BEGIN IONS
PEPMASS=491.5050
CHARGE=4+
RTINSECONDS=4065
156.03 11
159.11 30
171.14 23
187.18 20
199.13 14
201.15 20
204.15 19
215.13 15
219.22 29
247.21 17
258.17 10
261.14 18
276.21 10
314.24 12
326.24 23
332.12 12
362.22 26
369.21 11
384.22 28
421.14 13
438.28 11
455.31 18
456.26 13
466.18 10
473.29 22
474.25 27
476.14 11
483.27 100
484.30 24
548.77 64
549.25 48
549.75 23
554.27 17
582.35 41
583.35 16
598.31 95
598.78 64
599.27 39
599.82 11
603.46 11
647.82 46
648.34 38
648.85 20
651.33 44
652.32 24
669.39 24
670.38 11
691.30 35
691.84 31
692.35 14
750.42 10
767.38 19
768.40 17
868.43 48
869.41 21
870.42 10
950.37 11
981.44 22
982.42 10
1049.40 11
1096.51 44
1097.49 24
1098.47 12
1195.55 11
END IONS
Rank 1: ASYYLAVFYETGLNVPR [90%]
Mods: none | Share of listed intensity explained: 17% | Taxon: Homo sapiens | Order not fixed by the main ion series: A1-S2, Y3-A6, F8-R17
Assignments: {"159.11": "b(2)", "598.78": "y(10)++", "647.82": "y(11)++", "651.33": "b(6)-H2O", "652.32": "b(6)-H2O isotope", "669.39": "b(6)", "670.38": "b(6) isotope", "750.42": "b(7)-H2O", "1195.55": "y(10)"}

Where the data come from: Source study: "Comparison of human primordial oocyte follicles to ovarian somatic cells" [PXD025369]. Taxonomy: Homo sapiens. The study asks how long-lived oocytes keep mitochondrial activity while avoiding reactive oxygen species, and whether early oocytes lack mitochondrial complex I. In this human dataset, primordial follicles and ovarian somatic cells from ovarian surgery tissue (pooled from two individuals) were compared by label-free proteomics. Experimental condition: clinical group: ovarian surgery patients. For digestion, trypsin was used. Note that the data were acquired on Orbitrap Eclipse with HCD fragmentation. Fragment tolerance: 0.5 m/z.